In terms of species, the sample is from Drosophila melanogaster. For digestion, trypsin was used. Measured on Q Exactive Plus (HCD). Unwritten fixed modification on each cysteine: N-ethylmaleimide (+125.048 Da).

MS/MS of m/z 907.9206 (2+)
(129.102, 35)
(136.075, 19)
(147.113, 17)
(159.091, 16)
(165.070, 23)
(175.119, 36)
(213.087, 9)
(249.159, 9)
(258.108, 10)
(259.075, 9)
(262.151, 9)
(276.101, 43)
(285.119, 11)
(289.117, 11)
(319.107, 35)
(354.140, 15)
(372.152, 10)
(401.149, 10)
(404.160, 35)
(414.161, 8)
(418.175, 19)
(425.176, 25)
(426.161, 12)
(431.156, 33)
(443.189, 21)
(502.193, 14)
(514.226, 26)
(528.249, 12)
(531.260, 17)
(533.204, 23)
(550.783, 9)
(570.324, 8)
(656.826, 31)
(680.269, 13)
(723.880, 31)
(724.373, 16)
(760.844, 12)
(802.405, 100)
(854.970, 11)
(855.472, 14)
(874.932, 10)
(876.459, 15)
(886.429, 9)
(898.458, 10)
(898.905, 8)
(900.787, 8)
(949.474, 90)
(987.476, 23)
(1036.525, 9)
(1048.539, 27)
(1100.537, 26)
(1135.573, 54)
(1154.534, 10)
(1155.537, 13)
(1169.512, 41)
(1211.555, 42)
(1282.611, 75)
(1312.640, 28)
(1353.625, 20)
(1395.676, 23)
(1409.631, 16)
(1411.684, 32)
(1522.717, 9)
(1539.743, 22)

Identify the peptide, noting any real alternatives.
M[Oxidation]QQEFSVFPNSETVR
ID confidence: 0.99

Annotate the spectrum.
y1	175.119
y7	802.405
y8	949.474
y9	1048.539
y10	1135.573
y12	1411.684
y13	1539.743
b2	276.101
b3	404.160
b4	533.204
b5	680.269
y13-NH3	1522.717
b2-NH3	259.075

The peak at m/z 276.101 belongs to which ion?
The signal at m/z 276.101 corresponds to b2, namely the first 2 residues (MQ), charge 1+.